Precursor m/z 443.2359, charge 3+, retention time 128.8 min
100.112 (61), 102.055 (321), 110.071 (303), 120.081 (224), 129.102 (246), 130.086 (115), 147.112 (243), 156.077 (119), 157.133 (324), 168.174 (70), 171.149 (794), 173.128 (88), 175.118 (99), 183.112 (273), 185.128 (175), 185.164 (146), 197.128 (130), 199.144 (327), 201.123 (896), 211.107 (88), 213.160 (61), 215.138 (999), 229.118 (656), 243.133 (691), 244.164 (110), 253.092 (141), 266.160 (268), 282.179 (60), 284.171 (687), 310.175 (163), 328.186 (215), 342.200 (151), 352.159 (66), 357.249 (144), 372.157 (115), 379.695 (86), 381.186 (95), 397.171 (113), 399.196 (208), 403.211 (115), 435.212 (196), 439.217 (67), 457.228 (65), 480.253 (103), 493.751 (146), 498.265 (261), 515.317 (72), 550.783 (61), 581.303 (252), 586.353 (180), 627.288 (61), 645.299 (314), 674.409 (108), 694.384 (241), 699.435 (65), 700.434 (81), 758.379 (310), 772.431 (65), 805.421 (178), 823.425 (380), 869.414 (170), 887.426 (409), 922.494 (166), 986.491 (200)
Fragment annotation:
| m/z | ion |
|---|---|
| 147.112 | y1 +K |
| 284.171 | y2 +H |
| 399.196 | y3 +D |
| 498.265 | y4 +V |
| 645.299 | y5 +M[Oxidation] |
| 758.379 | y6 +I |
| 379.695 | y6 2+ |
| 887.426 | y7 +E |
| 986.491 | y8 +V |
| 493.751 | y8 2+ |
| 243.133 | b2 +IE |
| 342.200 | b3 +V |
| 129.102 | y1-H2O |
| 130.086 | y1-NH3 |
| 266.160 | y2-H2O |
| 381.186 | y3-H2O |
| 480.253 | y4-H2O |
| 581.303 | y5-CH4SO |
| 627.288 | y5-H2O |
| 694.384 | y6-CH4SO |
| 823.425 | y7-CH4SO |
| 869.414 | y7-H2O |
| 435.212 | y7-H2O 2+ |
| 922.494 | y8-CH4SO |
| 215.138 | a2 |
| 171.149 | int VV-CO |
| 199.144 | int VV |
| 201.123 | int EV-CO |
| 211.107 | int EV-H2O |
| 229.118 | int EV |
| 253.092 | int DH |
| 310.175 | int EVV-H2O |
| 328.186 | int EVV |
| 352.159 | int VDH |
| 457.228 | int EVVE |
| 102.055 | immonium E |
| 110.071 | immonium H |
Candidate sequences:
1. IEVVEIM[Oxidation]VDHK: high, 99%
Modifications: oxidation on M7; Elemental formula: C58H98N14O19S; Precursor mass error: +0.4 ppm; Matched intensity: 77%; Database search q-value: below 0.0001

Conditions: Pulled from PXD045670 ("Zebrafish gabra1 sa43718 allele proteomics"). This sample is of Danio rerio origin. Recorded for this sample: material: whole brain homogenate. The protein sample was treated with trypsin for digestion. MS instrument: Q Exactive.